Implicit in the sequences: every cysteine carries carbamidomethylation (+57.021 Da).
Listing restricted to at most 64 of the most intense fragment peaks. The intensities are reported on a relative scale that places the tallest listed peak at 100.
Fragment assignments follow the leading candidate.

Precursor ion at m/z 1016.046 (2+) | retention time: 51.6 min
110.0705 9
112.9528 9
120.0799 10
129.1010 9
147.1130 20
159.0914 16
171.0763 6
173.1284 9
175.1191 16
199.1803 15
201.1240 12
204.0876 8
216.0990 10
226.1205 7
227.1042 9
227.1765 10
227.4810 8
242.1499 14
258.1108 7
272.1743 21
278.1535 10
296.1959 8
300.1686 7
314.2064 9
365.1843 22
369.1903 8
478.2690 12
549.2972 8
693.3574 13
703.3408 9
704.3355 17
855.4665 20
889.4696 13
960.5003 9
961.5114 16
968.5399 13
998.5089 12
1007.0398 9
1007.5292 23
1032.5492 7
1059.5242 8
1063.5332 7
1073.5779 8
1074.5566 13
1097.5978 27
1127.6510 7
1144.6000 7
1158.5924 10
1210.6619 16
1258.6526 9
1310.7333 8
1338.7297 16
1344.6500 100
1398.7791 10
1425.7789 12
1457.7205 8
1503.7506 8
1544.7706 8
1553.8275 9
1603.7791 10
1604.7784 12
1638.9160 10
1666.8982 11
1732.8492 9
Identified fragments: 147.1130 = y1 +K, 278.1535 = y2 +M, 365.1843 = y3 +S, 478.2690 = y4 +L, 693.3574 = y6 +SQ, 1063.5332 = y9 +ELQ, 855.4665 = b7, 968.5399 = b8 +I, 1097.5978 = b9 +E, 549.2972 = b9²⁺, 1210.6619 = b10 +L, 1338.7297 = b11 +Q, 1425.7789 = b12 +S, 1553.8275 = b13 +Q, 1666.8982 = b14 +L, 129.1010 = y1-H2O, 1310.7333 = a11, 1638.9160 = a14, 1007.0398 = p-H2O²⁺, 1007.5292 = p-NH3²⁺
Leading candidate: RTLQNLEIELQSQLSMK
Confidence: 0.99
PTMs: none | Elemental formula: C86H151N25O29S | Calculated monoisotopic mass: 2030.0830 Da | Backbone bonds with an ion: 10 of 16 | Source protein: Keratin, type I cytoskeletal 14 (KRT14, F1MC11) | Position in protein: 380-396 | Organism: Bos taurus | Neutral mass: 2030.077 Da | Residues the ladder does not order: R1-E7

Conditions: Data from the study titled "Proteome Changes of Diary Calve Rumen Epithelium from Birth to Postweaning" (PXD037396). The origin of the sample is Bos taurus. Sample conditions: strain: Holstein; material: rumen epithelium. The proteins had been digested by trypsin. Measured on Q Exactive HF (HCD).